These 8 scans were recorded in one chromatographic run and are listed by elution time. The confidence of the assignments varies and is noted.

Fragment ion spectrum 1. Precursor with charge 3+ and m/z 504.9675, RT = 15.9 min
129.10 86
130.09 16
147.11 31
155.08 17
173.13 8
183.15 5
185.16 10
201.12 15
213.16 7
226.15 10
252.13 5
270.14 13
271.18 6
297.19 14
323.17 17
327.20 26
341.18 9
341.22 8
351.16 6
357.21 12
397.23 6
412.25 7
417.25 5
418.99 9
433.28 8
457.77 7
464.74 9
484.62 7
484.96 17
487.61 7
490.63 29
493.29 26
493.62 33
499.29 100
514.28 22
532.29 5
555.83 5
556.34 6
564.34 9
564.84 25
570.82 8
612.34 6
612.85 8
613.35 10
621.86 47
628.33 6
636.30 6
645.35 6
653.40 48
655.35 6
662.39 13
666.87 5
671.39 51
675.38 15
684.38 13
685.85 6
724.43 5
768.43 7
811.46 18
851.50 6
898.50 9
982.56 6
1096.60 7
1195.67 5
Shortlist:
* K(carb)VNTLIRPDGTKK, probability 0.70
* (carb)-KVNTLIRPDGTKK, probability 0.15
Annotation, assuming the first:
129.10: y1-18
130.09: y1-17
147.11: y1
271.18: b2
433.28: y4
457.77: y8(2+)
499.29: prec-17(3+)
555.83: y10-18(2+)
556.34: y10-18(2+) M+1
564.84: y10(2+)
612.85: y11-18(2+)
613.35: y11-17(2+)
621.86: y11(2+)
628.33: y6-17
645.35: y6
662.39: y12-18(2+)
671.39: y12(2+)
675.38: b12-17(2+)
851.50: b7-17

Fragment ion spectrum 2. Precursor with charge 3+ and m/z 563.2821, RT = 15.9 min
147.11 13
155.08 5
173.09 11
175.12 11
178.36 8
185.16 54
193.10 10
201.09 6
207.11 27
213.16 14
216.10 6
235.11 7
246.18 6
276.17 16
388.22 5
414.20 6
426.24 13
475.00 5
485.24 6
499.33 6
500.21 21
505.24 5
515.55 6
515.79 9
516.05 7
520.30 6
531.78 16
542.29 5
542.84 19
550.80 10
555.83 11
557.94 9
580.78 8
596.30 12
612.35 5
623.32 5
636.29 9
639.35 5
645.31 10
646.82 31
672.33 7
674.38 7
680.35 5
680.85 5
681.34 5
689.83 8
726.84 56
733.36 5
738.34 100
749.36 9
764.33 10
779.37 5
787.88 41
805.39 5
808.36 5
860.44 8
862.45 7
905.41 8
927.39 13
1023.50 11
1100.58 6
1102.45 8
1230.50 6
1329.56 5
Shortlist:
* IVGEEHYE(cam)TAQQVK, probability 0.85
* another sequence or form, probability 0.15
Intensity explained: 35%
Cleavages seen: 9 of 13
Protein: ATP synthase subunit beta, chloroplastic (atpB, P19366)
Annotation:
147.11: y1
185.16: a2
213.16: b2
246.18: y2
580.78: y9(2+)
645.31: y10(2+)
674.38: y6
738.34: y12(2+)
779.37: y13-17(2+)
787.88: y13(2+)
860.44: y7
1023.50: y8

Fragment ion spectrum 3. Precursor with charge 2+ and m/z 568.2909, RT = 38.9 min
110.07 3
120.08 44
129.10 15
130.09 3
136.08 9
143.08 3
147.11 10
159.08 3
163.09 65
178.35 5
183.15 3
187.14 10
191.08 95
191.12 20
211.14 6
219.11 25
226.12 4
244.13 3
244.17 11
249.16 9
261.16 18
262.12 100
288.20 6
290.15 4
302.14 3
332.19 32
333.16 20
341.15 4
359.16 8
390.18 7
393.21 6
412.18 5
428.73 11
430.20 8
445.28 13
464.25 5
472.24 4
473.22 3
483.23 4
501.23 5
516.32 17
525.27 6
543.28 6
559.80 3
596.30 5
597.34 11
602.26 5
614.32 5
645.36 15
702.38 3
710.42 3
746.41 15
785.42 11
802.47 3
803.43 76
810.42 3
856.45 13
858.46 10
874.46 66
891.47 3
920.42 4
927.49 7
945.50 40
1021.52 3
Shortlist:
* (carb)-FAAGTEAIANK, probability 0.85
* another sequence or form, probability 0.15
Intensity explained: 77%
Cleavages seen: 10 of 10
Protein: Phosphoglycerate kinase 1, chloroplastic (PGK1, Q9LD57)
Annotation:
120.08: imm F
129.10: y1-18
130.09: y1-17
143.08: internal-AA
147.11: y1
159.08: internal-GT
163.09: a1
191.08: b1
244.13: y2-17
261.16: y2
262.12: b2
302.14: internal-TEA
332.19: y3
333.16: b3
359.16: internal-AGTE
390.18: b4
393.21: y8-18(2+)
428.73: y9-18(2+)
445.28: y4
464.25: y10-18(2+)
473.22: b5-18
516.32: y5
602.26: b6-18
645.36: y6
746.41: y7
785.42: y8-18
803.43: y8
856.45: y9-18
874.46: y9
927.49: y10-18
945.50: y10

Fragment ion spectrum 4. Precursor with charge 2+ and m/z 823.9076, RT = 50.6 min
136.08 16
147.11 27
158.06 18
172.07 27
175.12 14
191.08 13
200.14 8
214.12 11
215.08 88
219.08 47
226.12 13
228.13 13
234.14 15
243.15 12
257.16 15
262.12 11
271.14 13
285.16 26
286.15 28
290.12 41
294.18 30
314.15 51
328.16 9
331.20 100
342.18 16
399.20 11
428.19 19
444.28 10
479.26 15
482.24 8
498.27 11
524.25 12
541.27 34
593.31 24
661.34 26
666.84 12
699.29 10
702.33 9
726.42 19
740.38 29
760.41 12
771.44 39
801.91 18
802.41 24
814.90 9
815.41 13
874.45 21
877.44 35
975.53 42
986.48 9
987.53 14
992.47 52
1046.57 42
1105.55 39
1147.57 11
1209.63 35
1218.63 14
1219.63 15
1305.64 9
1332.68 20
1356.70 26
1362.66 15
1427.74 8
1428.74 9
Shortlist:
* (carb)-GALGGTC(cam)LNVGC(cam)IPSK, probability 0.85
* another sequence or form, probability 0.15
Intensity explained: 29%
Cleavages seen: 13 of 15
Annotation:
147.11: y1
172.07: b2
228.13: internal-LGG
234.14: y2
257.16: a3
271.14: internal-NVG
285.16: b3
331.20: y3
342.18: b4
399.20: b5
444.28: y4
482.24: b6-18
661.34: y6
760.41: y7
814.90: prec-18(2+)
815.41: prec-18(2+) M+1
874.45: y8
986.48: b10
987.53: y9
1147.57: y10
1305.64: y12
1362.66: y13

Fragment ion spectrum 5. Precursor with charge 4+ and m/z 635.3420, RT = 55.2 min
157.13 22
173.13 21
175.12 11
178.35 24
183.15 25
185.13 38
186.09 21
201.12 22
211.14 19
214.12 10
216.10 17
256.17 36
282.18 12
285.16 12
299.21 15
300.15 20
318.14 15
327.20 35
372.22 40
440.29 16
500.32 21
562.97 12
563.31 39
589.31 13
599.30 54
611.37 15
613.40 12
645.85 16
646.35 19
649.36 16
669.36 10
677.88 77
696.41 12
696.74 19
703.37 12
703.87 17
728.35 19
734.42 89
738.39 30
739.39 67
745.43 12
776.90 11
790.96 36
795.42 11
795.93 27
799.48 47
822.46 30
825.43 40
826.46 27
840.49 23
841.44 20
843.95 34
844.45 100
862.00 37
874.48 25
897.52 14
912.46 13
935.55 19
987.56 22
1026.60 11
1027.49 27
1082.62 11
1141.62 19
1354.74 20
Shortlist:
* VTANYVLKPPPFALDALEPHMSK, probability 0.90
Intensity explained: 16%
Cleavages seen: 8 of 22
Annotation:
173.13: a2
201.12: b2
300.15: y5(2+)
599.30: y5
728.35: y6
776.90: y14(2+)
825.43: y15(2+)
841.44: y7
897.52: b17-17(2+)
912.46: y8
1027.49: y9

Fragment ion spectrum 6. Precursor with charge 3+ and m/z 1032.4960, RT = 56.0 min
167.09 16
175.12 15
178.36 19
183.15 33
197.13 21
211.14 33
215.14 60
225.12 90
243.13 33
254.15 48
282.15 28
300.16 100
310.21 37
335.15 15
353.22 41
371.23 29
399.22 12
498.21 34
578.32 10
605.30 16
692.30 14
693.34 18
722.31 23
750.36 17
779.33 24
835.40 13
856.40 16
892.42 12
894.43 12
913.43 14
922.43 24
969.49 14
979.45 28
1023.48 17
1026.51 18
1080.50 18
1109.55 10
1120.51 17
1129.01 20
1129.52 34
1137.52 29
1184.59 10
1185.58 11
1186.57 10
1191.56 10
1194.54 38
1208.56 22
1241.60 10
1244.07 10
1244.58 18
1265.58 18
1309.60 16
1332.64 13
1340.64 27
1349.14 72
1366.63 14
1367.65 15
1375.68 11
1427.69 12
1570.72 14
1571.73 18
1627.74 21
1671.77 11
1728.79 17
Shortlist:
* ELGVPIVMHDYLTGGFTANTSLSH(cam)YC(cam)R, probability 0.55
* ELGVPIVMH(cam)DYLTGGFTANTSLSHYC(cam)R, probability 0.15
* another sequence or form, probability 0.30
Annotation, assuming the first:
175.12: y1
183.15: internal-PI-28
197.13: internal-VP
211.14: internal-PI
215.14: a2
225.12: b2-18
243.13: b2
254.15: internal-GVP
282.15: b3-18
300.16: b3
310.21: internal-VPI
335.15: y2
371.23: a4
399.22: b4
498.21: y3
578.32: internal-PIVMH
692.30: y4
779.33: y5
892.42: y6
979.45: y7
1026.51: prec-18(3+)
1080.50: y8
1120.51: y19-17(2+)
1129.01: y19(2+)
1129.52: y19(2+) M+1
1194.54: y9
1244.07: y21(2+)
1244.58: y21(2+) M+1
1265.58: y10
1340.64: y23-17(2+)
1349.14: y23(2+)
1366.63: y11
1570.72: y13
1571.73: y13 M+1
1627.74: y14
1728.79: y15

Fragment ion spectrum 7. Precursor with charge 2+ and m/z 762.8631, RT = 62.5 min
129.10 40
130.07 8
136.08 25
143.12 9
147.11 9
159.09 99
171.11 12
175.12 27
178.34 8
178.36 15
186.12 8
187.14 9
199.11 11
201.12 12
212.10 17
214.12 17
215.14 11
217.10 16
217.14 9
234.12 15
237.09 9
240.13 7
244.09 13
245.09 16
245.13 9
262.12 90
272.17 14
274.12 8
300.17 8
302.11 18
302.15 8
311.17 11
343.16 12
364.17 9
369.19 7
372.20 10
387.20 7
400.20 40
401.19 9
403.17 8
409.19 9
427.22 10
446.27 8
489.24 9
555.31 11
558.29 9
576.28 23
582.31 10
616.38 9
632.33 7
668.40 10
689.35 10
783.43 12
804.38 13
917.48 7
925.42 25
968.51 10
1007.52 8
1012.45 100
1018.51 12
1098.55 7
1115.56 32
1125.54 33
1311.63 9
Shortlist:
* (carb)-GIWISYWSQADR, probability 0.85
* another sequence or form, probability 0.15
Intensity explained: 42%
Cleavages seen: 7 of 11
Annotation:
136.08: imm Y
159.09: imm W
175.12: y1
186.12: a2
201.12: internal-IS
214.12: b2
274.12: internal-WS
369.19: internal-WIS-18
372.20: a3
387.20: internal-WIS
400.20: b3
489.24: y4
576.28: y5
582.31: b5-18
925.42: y7
1012.45: y8
1125.54: y9

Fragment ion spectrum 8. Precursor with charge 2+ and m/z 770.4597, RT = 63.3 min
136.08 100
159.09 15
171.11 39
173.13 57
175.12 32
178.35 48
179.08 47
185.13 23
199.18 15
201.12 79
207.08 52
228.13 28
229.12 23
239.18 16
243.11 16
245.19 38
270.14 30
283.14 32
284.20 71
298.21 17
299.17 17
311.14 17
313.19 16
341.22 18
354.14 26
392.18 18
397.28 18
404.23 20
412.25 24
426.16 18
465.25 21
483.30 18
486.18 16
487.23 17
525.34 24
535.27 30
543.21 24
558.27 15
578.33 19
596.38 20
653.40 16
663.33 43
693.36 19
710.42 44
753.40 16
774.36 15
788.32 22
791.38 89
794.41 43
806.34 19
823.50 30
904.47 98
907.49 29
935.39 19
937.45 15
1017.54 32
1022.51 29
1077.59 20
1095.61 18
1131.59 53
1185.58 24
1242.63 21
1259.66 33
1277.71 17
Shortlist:
* VAILGAAGGIGQSLSLL, probability 0.99
Intensity explained: 17%
Cleavages seen: 10 of 16
Annotation:
171.11: b2
245.19: y2
284.20: b3
397.28: b4
525.34: b6
596.38: b7
653.40: b8
710.42: b9
823.50: b10
1095.61: b13
1277.71: b15-18

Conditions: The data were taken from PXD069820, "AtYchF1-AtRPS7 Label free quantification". The sample was sourced from Arabidopsis thaliana. The sample: material: whole seedlings; time: 11 days old. For digestion, trypsin was used. Fragmentation: HCD; instrument: Orbitrap Fusion Lumos.